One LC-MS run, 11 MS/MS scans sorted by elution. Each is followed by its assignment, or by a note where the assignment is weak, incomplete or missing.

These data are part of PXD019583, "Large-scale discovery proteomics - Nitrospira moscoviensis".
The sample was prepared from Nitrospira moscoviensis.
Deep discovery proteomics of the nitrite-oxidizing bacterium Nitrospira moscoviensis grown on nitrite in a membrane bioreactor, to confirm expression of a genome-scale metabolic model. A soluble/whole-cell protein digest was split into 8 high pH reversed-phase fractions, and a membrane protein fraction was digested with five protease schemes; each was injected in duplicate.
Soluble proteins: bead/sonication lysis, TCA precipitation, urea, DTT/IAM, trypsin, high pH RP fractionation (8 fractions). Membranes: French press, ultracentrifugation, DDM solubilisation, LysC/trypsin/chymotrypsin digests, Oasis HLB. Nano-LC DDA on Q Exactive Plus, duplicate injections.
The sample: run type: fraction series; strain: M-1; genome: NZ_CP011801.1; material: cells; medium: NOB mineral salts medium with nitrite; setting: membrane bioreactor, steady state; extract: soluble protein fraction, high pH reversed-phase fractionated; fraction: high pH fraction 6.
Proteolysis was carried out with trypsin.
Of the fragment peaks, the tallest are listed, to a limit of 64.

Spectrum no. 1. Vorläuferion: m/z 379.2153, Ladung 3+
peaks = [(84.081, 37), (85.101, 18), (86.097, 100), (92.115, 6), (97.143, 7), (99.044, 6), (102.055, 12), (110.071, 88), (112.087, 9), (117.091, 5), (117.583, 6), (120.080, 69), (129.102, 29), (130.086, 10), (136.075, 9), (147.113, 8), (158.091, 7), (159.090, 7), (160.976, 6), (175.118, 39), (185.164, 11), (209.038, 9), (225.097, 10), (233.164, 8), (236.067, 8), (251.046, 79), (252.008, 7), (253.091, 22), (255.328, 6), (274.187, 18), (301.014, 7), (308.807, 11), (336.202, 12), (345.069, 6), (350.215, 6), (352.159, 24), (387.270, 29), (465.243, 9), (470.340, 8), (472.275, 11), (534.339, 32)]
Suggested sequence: N[Deamidated]HVIHFLVR
Match confidence: 98%
Alternative assignments: none
Calculated mass: 1134.6298 Da; Precursor error: -5.0 ppm; Intensity explained: 60%; Stretches of unproven order: N1-H2
Peak identities: 175.118 is y1, 274.187 is y2, 387.270 is y3, 534.339 is y4, 336.202 is y5^2, 253.091 is b2, 352.159 is b3, 465.243 is b4, 158.091 is y1-NH3, 236.067 is b2-NH3, 225.097 is a2, 350.215 is internal-HVI, 86.097 is imm L/I, 110.071 is imm H, 112.087 is imm R-NH3, 120.080 is imm F

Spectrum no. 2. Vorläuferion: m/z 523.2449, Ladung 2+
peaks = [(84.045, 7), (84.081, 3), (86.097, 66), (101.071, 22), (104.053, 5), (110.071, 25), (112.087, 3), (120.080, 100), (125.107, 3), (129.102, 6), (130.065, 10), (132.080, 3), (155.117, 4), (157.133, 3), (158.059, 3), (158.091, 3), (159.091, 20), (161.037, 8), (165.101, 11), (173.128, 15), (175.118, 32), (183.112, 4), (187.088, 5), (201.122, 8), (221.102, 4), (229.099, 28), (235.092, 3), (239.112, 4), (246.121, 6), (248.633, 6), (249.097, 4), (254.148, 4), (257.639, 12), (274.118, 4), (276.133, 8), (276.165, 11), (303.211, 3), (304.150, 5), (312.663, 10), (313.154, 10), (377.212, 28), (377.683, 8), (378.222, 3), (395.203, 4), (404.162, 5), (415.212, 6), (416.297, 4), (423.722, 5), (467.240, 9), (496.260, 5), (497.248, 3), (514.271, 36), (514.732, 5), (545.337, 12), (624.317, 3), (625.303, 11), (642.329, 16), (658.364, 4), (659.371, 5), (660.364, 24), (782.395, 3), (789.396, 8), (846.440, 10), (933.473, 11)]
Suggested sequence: C[Pyro-carbamidomethyl]IFQHTTR
Match confidence: 75%
Alternative assignments: none
Peak identities: 175.118 is y1, 276.165 is y2, 377.212 is y3, 514.271 is y4, 257.639 is y4^2, 642.329 is y5, 789.396 is y6, 395.203 is y6^2, 404.162 is b3, 158.091 is y1-NH3, 496.260 is y4-H2O, 497.248 is y4-NH3, 248.633 is y4-H2O^2, 624.317 is y5-H2O, 625.303 is y5-NH3, 312.663 is y5-H2O^2, 313.154 is y5-NH3^2, 229.099 is a2, 514.732 is precursor-NH3^2, 221.102 is internal-HT-H2O, 239.112 is internal-HT, 276.133 is internal-FQ, 84.045 is imm Q-NH3, 86.097 is imm L/I, 101.071 is imm Q, 110.071 is imm H, 112.087 is imm R-NH3, 120.080 is imm F

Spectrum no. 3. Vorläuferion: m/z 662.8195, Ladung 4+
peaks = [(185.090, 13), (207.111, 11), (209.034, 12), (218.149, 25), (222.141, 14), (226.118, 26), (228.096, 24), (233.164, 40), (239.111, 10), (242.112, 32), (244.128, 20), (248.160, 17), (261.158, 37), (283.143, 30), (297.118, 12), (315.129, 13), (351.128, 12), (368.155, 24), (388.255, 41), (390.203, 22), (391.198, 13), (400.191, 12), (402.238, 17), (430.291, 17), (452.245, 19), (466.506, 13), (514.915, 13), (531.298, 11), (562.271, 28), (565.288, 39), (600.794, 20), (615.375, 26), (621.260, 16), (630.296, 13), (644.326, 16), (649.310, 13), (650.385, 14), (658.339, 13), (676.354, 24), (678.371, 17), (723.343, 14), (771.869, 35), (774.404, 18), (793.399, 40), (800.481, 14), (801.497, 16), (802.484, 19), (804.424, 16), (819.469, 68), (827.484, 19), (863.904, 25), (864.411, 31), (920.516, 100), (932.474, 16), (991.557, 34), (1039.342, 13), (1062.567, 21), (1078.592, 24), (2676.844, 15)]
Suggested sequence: RFFNLDQPSPMNKPDEEGDRVR picked at isotope +1
Match confidence: 90%
Alternative assignments: none
Calculated mass: 2646.2609 Da; Intensity explained: 22%; Stretches of unproven order: R1-N4, P8-S9, M11-N12, K13-D19, R20-R22
Peak identities: 430.291 is y3, 600.794 is y10^2, 723.343 is y12^2, 771.869 is y13^2, 514.915 is y13^3, 863.904 is y15^2, 565.288 is b4, 283.143 is b4^2, 678.371 is b5, 793.399 is b6, 649.310 is y11-NH3^2, 864.411 is y15^2 iso1

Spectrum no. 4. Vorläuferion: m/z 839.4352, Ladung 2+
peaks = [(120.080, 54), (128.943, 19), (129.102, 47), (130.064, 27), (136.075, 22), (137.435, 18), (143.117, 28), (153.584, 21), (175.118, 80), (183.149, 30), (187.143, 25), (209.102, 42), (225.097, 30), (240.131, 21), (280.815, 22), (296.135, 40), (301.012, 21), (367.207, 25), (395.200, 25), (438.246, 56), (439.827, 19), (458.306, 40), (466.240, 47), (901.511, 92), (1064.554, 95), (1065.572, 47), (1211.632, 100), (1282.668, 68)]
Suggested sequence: GISHAFYGSVAEAVLR picked at isotope +1
Match confidence: 90%
Alternative assignments: none
Calculated mass: 1675.8682 Da; Intensity explained: 75%; Stretches of unproven order: G1-H4, G8-E12, A13-L15
Peak identities: 175.118 is y1, 458.306 is y4, 901.511 is y9, 1064.554 is y10, 1211.632 is y11, 1282.668 is y12, 395.200 is b4, 466.240 is b5, 240.131 is b3-H2O, 143.117 is a2, 367.207 is a4, 438.246 is a5, 209.102 is internal-HA, 225.097 is internal-SH, 296.135 is internal-SHA, 120.080 is imm F, 136.075 is imm Y

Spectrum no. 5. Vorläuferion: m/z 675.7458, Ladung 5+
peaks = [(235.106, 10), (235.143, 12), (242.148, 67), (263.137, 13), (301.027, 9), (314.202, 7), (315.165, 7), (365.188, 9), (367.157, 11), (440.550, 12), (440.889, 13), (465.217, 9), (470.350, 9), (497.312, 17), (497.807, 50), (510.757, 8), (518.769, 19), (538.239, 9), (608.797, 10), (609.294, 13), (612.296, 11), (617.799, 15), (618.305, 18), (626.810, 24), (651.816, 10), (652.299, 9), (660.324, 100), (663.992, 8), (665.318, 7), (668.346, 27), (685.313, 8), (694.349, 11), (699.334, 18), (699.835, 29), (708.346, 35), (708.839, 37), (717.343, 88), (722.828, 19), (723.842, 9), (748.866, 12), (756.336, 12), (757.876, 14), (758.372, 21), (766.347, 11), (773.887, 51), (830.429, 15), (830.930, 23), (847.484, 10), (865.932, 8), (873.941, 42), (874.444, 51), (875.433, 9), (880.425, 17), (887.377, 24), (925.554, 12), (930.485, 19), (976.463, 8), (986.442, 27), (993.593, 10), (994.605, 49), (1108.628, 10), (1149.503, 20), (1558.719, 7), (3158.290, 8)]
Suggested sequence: EVHKLDNLSDTYVISLINPADRPDENHLR picked at isotope +1
Match confidence: 90%
Alternative assignments: none
Calculated mass: 3372.7062 Da; Intensity explained: 56%; Stretches of unproven order: E1-S9, D10-T11, P19-R22, P23-D24, E25-R29
Peak identities: 668.346 is y5, 880.425 is y7, 660.324 is y11^2, 440.550 is y11^3, 717.343 is y12^2, 773.887 is y13^2, 830.429 is y14^2, 873.941 is y15^2, 930.485 is y16^2, 518.769 is b9^2, 626.810 is b11^2, 708.346 is b12^2, 757.876 is b13^2, 766.347 is y6-NH3, 651.816 is y11-NH3^2, 617.799 is b11-H2O^2, 699.334 is b12-H2O^2, 748.866 is b13-H2O^2, 235.143 is internal-YV-CO, 263.137 is internal-YV, 315.165 is internal-NLS, 652.299 is internal-PADRPD, 440.889 is y11^3 iso1, 618.305 is b11-H2O^2 iso1, 699.835 is b12-H2O^2 iso1, 758.372 is b13^2 iso1, 830.930 is y14^2 iso1, 874.444 is y15^2 iso1

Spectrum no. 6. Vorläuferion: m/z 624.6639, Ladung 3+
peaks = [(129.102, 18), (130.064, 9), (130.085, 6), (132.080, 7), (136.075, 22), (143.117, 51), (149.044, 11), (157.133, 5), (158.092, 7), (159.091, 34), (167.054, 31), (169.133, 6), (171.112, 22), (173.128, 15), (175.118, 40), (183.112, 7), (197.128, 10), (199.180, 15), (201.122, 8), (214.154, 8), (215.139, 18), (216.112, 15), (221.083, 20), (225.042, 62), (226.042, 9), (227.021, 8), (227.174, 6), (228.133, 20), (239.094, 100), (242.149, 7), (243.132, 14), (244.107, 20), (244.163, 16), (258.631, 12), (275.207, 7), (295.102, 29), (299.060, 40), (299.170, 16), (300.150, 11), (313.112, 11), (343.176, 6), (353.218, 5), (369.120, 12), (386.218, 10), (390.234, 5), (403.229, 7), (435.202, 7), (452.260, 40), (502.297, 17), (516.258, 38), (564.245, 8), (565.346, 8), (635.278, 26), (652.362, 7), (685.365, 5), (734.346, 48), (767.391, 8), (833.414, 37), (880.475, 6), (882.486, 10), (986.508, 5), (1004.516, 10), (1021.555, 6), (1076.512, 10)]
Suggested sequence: GLQIITDSYLDYVDKK picked at isotope +1
Match confidence: 90%
Alternative assignments: none
Calculated mass: 1869.9724 Da; Intensity explained: 15%; Stretches of unproven order: G1-L2, I4-Y9, Y12-V13
Peak identities: 275.207 is y2, 390.234 is y3, 652.362 is y5, 767.391 is y6, 880.475 is y7, 171.112 is b2, 299.170 is b3, 129.102 is y1-H2O, 130.085 is y1-NH3, 143.117 is a2, 136.075 is imm Y

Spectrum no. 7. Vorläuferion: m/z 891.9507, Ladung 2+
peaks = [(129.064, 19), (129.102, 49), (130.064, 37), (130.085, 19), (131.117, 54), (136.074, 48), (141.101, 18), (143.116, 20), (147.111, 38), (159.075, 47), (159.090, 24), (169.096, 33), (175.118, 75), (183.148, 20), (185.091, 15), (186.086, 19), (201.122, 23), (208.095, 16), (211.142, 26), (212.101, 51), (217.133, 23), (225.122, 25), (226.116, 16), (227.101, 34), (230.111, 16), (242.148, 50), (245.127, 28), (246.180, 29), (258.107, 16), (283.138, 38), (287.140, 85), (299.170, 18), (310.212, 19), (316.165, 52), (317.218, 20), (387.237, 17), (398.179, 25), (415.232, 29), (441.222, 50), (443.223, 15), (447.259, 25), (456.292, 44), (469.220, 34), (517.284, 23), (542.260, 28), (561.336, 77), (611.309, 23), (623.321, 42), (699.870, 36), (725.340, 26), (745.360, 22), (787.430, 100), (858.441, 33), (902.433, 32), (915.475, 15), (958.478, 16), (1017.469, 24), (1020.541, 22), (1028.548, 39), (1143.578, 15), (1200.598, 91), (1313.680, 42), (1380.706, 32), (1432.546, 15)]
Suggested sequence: APNWIGDAVIC[Carbamidomethyl]EPALR picked at isotope +1
Match confidence: 99%
Alternative assignments: none
Calculated mass: 1780.8930 Da; Intensity explained: 28%; Stretches of unproven order: A1-P2, A8-V9, C11-E12, P13-L15
Peak identities: 175.118 is y1, 456.292 is y4, 745.360 is y6, 858.441 is y7, 1028.548 is y9, 1143.578 is y10, 1200.598 is y11, 1313.680 is y12, 169.096 is b2, 283.138 is b3, 469.220 is b4, 141.101 is a2, 441.222 is a4, 398.179 is internal-PNW, 159.090 is imm W

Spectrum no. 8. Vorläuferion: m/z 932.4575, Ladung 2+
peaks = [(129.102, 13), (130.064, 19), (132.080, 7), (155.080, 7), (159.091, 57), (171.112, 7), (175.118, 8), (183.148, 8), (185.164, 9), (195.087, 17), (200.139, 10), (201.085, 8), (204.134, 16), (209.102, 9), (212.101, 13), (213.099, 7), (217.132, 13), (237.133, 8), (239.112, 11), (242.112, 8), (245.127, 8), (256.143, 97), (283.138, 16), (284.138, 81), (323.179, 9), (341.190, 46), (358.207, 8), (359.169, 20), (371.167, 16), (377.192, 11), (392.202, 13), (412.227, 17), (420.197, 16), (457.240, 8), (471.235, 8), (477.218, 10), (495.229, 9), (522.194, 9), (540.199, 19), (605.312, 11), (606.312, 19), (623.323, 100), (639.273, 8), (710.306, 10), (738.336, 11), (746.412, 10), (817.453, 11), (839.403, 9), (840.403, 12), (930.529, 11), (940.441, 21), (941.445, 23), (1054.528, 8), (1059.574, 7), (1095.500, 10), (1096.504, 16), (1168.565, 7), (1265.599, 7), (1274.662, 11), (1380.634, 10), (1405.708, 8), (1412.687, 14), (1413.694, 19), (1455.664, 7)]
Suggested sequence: EAVSAMSQELASTVGNLR picked at isotope +1
Match confidence: 80%
Alternative assignments: none
Peak identities: 175.118 is y1, 746.412 is y7, 817.453 is y8, 930.529 is y9, 1059.574 is y10, 1274.662 is y12, 1405.708 is y13, 201.085 is b2

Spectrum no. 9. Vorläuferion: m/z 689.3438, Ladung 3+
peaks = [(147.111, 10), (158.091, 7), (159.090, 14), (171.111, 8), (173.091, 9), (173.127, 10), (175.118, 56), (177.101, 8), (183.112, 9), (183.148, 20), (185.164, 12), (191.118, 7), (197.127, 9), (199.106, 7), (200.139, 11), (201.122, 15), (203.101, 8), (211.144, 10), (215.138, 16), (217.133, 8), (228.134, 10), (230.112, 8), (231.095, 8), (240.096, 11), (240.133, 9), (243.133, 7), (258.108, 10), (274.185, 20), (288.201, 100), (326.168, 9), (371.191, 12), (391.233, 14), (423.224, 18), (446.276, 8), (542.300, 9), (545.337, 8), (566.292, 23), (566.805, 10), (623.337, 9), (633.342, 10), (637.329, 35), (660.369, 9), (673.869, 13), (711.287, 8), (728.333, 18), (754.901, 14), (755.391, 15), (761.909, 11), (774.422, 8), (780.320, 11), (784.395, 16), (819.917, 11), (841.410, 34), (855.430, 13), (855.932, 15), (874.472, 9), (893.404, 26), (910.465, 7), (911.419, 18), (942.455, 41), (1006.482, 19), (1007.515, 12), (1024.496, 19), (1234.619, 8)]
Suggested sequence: EDSLEHSLLVTGFAYDIR picked at isotope +1
Match confidence: 99%
Alternative assignments: none
Calculated mass: 2064.0164 Da; Intensity explained: 49%; Stretches of unproven order: E1-H6, S7-L8, Y15-D16
Peak identities: 175.118 is y1, 288.201 is y2, 566.292 is y4, 637.329 is y5, 784.395 is y6, 841.410 is y7, 942.455 is y8, 711.287 is b6, 911.419 is b8, 1024.496 is b9, 158.091 is y1-NH3, 780.320 is b7-H2O, 893.404 is b8-H2O, 1006.482 is b9-H2O, 173.127 is internal-SL-CO, 183.112 is internal-SL-H2O, 201.122 is internal-SL, 215.138 is internal-LE-CO, 243.133 is internal-LE

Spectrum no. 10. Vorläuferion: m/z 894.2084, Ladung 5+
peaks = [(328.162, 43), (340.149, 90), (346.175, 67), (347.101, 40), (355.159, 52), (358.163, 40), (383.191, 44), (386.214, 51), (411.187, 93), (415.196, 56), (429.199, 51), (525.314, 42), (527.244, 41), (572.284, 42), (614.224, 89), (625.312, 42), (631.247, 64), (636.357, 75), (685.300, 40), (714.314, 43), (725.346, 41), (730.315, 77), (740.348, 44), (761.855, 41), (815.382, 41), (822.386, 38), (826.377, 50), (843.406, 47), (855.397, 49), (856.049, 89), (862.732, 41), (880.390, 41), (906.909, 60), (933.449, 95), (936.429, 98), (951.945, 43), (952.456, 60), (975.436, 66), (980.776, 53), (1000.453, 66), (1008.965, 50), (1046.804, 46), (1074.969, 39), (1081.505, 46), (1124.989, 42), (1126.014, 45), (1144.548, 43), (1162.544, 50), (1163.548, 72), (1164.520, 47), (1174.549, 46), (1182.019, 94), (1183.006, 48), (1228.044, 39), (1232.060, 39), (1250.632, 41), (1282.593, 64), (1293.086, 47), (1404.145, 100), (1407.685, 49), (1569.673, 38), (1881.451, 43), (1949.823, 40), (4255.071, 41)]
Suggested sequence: VC[Carbamidomethyl]GEANVLPSSTNPTMPFTVNTMDEHLDMLMVC[Carbamidomethyl]HHLNPR picked at isotope +2
Match confidence: 80%
Alternative assignments: VC[Carbamidomethyl]GEANVLPSSTN[Deamidated]PTMPFTVNTMDEHLDMLMVC[Carbamidomethyl]HHLNPR picked at isotope +1 (10%)
Deamidation and a 13C precursor both add about 1 Da.
Peak identities for the first candidate: 386.214 is y3, 636.357 is y5, 933.449 is y7, 1163.548 is y9, 1407.685 is y11, 761.855 is y12^2, 1008.965 is y16^2, 1124.989 is y18^2, 1182.019 is y19^2, 1404.145 is y23^2, 936.429 is y23^3, 631.247 is b6, 730.315 is b7, 843.406 is b8, 1000.453 is y16-NH3^2, 614.224 is b6-NH3, 826.377 is b8-NH3, 346.175 is internal-PFT, 347.101 is internal-C[Carbamidomethyl]GE

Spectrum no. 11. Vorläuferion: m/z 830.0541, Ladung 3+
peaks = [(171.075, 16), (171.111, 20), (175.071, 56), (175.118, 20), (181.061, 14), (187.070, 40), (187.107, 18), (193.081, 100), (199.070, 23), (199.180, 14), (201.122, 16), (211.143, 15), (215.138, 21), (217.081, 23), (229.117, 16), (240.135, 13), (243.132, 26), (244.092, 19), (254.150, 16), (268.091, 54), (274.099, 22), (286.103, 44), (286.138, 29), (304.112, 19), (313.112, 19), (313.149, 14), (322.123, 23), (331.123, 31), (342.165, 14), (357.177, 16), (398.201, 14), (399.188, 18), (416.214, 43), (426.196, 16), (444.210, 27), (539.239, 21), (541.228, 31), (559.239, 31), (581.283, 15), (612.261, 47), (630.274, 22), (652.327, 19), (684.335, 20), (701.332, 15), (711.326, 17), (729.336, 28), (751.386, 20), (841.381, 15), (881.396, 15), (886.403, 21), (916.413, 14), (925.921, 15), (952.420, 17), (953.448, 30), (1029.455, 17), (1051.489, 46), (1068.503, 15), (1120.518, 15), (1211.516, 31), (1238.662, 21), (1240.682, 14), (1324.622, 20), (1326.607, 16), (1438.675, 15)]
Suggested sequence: SGEGLDAVGNEAGMIAHAVC[Carbamidomethyl]LIESS picked at isotope +1
Match confidence: 90%
Alternative assignments: none
Calculated mass: 2486.1417 Da; Intensity explained: 42%; Stretches of unproven order: S1-E3, G9-E11, A12-I22
Peak identities: 193.081 is y2, 322.123 is y3, 274.099 is b3, 331.123 is b4, 444.210 is b5, 559.239 is b6, 630.274 is b7, 729.336 is b8, 1029.455 is b11, 175.071 is y2-H2O, 304.112 is y3-H2O, 1068.503 is y10-H2O, 313.112 is b4-H2O, 426.196 is b5-H2O, 541.228 is b6-H2O, 612.261 is b7-H2O, 711.326 is b8-H2O, 416.214 is a5, 244.092 is internal-GEG, 286.138 is internal-GLD, 357.177 is internal-GEGL